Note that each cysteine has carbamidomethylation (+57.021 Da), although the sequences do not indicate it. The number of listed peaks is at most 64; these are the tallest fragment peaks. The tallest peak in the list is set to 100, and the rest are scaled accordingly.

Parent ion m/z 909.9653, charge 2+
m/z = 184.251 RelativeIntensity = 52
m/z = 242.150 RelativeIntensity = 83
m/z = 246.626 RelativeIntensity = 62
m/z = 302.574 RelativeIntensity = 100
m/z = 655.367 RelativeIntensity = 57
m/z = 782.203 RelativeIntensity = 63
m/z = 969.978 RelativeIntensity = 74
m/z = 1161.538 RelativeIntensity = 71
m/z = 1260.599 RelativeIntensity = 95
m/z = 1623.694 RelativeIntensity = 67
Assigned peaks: 1161.538 y9, 1260.599 y10 +V, 242.150 b2 +LQ
Best hit: LQAFVVEQEKDDLER
Confidence: 60%

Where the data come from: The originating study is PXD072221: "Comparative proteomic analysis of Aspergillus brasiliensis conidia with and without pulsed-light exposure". organism=Aspergillus brasiliensis CBS 101740. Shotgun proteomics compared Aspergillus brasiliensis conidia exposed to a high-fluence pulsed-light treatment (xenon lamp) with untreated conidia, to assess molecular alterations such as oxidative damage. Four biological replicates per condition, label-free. Conditions of this sample: strain: CBS 101740; material: conidia; treatment: pulsed light; dose: 1.24 J/cm2. Enzyme: trypsin. These spectra were measured on Q Exactive HF.